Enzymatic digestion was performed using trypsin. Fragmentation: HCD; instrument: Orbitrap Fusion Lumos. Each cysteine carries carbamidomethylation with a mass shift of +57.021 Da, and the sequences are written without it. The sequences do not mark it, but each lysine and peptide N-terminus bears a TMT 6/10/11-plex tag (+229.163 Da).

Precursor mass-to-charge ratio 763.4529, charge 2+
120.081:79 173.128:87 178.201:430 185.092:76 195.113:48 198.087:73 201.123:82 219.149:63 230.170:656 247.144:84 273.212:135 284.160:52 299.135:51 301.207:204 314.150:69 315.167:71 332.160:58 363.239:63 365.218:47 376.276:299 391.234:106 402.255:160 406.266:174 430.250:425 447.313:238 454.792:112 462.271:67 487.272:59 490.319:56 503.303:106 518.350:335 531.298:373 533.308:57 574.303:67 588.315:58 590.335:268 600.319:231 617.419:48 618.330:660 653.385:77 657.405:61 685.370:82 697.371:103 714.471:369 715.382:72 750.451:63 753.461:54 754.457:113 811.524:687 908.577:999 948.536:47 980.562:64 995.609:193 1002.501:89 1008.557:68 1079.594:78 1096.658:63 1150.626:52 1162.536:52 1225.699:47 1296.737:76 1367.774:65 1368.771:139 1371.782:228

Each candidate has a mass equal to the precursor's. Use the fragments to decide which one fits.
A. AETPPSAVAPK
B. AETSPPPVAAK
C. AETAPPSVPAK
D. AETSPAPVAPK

B

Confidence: 99%
Fragment assignments:
376.276 y1
447.313 y2
518.350 y3
617.419 y4
714.471 y5
811.524 y6
406.266 y6(2+)
908.577 y7
454.792 y7(2+)
995.609 y8
1096.658 y9
1225.699 y10
301.207 b1
430.250 b2
531.298 b3
618.330 b4
715.382 b5
1008.557 b8
1079.594 b9
1150.626 b10
600.319 b4-H2O
697.371 b5-H2O
273.212 a1
402.255 a2
503.303 a3
590.335 a4
980.562 a8
185.092 int(SP)
195.113 int(PP)
365.218 int(PPVA)
391.234 int(PPPV)
462.271 int(PPPVA)
533.308 int(PPPVAA)
230.170 intact tag